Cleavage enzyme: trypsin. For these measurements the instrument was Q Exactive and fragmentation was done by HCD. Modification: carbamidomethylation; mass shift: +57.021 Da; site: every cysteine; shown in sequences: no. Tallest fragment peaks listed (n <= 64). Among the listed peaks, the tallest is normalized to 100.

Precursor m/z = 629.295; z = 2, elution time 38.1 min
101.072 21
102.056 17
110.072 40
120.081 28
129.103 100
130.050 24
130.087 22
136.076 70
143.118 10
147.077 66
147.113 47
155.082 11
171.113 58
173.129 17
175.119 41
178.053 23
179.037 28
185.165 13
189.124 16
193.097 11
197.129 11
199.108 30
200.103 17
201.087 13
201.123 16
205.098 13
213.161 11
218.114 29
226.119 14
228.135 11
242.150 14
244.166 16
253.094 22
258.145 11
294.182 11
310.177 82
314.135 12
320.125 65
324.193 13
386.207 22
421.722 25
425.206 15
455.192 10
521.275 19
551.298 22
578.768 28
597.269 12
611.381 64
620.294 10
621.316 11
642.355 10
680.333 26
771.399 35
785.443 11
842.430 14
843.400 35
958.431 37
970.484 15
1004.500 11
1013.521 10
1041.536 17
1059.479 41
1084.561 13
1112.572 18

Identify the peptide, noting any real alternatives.
TPTDYEYNVR (99%)

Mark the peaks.
175.119 [y1], 551.298 [y4], 680.333 [y5], 843.400 [y6], 958.431 [y7], 1059.479 [y8], 578.768 [y9 2+], 199.108 [b2], 171.113 [a2], 620.294 [precursor-H2O 2+], 314.135 [PTD internal], 102.056 [Imm-E], 136.076 [Imm-Y]